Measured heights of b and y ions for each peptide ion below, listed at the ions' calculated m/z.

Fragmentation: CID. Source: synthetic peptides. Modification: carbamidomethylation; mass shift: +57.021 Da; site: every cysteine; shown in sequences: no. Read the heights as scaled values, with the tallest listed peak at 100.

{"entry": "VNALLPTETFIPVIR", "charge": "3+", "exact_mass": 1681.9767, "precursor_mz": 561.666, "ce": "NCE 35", "mass": [175.119,194.139,214.119,242.666,285.156,288.203,299.208,372.742,387.271,398.240,423.266,484.324,511.324,538.311,586.837,597.408,643.379,709.424,735.440,744.477,792.461,838.467,845.524,939.515,974.567,1086.583,1199.667], "rel_int": [2,1,11,23,8,3,9,4,5,6,4,100,21,5,4,15,2,2,6,9,1,1,3,2,1,1,1], "annotation": ["y1","y3++","b2","y4++","b3","y2","y5++","y6++","y3","b4","y7++","y4","b5","y9++","y10++","y5","y11++","b7","y13++","y6","y14++","b8","y7","b9","y8","b10","b11"]}

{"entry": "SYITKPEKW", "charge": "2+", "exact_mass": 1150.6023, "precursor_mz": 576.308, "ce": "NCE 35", "mass": [205.097,251.103,297.168,333.192,344.195,364.187,394.719,410.216,451.261,462.235,465.234,474.263,532.792,559.287,593.329,687.382,690.382,788.430,819.425,901.514,947.520], "rel_int": [17,59,1,15,6,20,4,2,89,3,34,12,18,85,5,35,3,100,13,63,49], "annotation": ["y1","b2","b5++","y2","y5++","b3","y6++","b7++","y7++","y3","b4","b8++","y8++","y4","b5","y5","b6","y6","b7","y7","b8"]}

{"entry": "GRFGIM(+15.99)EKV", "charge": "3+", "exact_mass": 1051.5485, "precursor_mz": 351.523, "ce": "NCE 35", "mass": [118.086,181.103,188.116,214.130,246.181,261.633,266.156,318.175,339.673,361.198,375.224,404.195,418.220,468.242,498.271,522.259,531.304,635.343,678.339,692.365,807.382], "rel_int": [9,1,1,4,4,62,42,8,29,2,25,3,19,20,2,100,33,1,1,1,1], "annotation": ["y1","b3++","y3++","b2","y2","y4++","b5++","y5++","b6++","b3","y3","b7++","b4","b8++","y8++","y4","b5","y5","b6","y6","b7"]}

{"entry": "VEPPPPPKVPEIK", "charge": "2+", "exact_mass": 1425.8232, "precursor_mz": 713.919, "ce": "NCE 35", "mass": [229.118,260.197,326.171,357.231,389.239,423.224,454.284,471.276,486.292,502.811,520.277,551.337,584.324,585.361,599.863,617.329,640.866,664.385,810.508,842.477,907.561,941.545,1004.614,1038.598,1101.667,1167.641,1198.719,1280.725], "rel_int": [1,2,1,1,1,6,1,1,2,9,1,3,1,1,100,1,1,1,1,1,1,1,6,1,2,2,1,1], "annotation": ["b2","y2","b3","y6++","y3","b4","y8++","b9++","y4","y9++","b5","y10++","b11++","y5","y11++","b6","b12++","y12++","y7","b8","y8","b9","y9","b10","y10","b11","y11","b12"]}

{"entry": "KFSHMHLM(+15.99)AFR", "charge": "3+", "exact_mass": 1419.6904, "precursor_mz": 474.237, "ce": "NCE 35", "mass": [175.119,182.105,197.116,276.171,316.155,322.187,327.176,363.203,384.684,393.224,395.705,441.226,461.225,500.262,514.744,529.755,540.260,550.262,573.271,623.797,631.302,646.805,653.344,768.361,790.403,881.445,921.443,1058.502,1099.518], "rel_int": [8,1,1,4,3,2,11,3,16,7,12,24,17,4,7,30,13,3,40,5,5,100,12,3,6,1,2,1,1], "annotation": ["y1","b3++","y3++","b2","b5++","y2","y5++","b3","b6++","y3","y6++","b7++","y7++","b4","b8++","y8++","y4","b9++","y9++","b10++","b5","y10++","y5","b6","y6","b7","y7","y8","b9"]}